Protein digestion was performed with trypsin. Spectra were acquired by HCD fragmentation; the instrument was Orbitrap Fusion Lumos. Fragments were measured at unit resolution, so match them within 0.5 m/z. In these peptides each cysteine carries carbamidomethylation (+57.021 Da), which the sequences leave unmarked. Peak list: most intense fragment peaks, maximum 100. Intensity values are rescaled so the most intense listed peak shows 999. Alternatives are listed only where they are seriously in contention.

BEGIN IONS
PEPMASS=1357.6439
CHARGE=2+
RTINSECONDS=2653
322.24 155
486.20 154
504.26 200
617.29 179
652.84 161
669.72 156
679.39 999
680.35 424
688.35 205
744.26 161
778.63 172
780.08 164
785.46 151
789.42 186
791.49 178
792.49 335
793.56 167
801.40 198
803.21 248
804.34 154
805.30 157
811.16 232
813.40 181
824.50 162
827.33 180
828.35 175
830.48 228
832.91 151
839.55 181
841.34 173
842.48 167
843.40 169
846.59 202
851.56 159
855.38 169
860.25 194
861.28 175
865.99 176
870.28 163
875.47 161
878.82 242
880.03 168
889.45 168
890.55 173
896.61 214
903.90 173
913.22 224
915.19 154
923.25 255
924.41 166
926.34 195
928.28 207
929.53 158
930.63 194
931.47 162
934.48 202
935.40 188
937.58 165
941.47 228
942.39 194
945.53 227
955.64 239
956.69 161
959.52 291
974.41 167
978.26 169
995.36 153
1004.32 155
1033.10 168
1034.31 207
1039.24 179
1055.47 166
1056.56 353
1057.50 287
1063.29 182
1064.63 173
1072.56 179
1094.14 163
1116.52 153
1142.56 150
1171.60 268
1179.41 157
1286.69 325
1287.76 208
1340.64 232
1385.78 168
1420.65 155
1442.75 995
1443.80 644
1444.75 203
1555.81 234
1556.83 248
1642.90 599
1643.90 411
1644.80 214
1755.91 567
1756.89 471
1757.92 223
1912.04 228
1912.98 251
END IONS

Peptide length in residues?
It has 25 residues.

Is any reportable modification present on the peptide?
No, none to report.

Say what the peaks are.
322.24 y2 +FR, 679.39 y5 +PME, 792.49 y6 +L, 955.64 y7 +Y, 1056.56 y8 +T, 1171.60 y9 +D, 1286.69 y10 +D, 1385.78 y11 +V, 1442.75 y12 +G, 1555.81 y13 +I, 778.63 y13²⁺, 1642.90 y14 +S, 1755.91 y15 +L, 928.28 y16²⁺ +V, 1912.04 y17 +G, 504.26 b5, 617.29 b6 +L, 688.35 b7 +A, 959.52 b10 +DGV, 1072.56 b11 +L, 937.58 y7-H2O, 486.20 b5-H2O, 785.46 b8-H2O, 941.47 b10-H2O, 680.35 y5+i, 793.56 y6+i, 1057.50 y8+i, 1287.76 y10+i, 1443.80 y12+i, 1556.83 y13+i, 1643.90 y14+i, 1756.89 y15+i, 1912.98 y17+i

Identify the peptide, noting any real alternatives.
TSEDALADGVLSIGVDDTYLPMEFR
Probability: 0.99
Other candidates: none close

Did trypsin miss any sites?
No.

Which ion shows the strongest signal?
The peak at m/z 679.39 is assigned to y5, which represents the last 5 residues (PMEFR), charge 1+.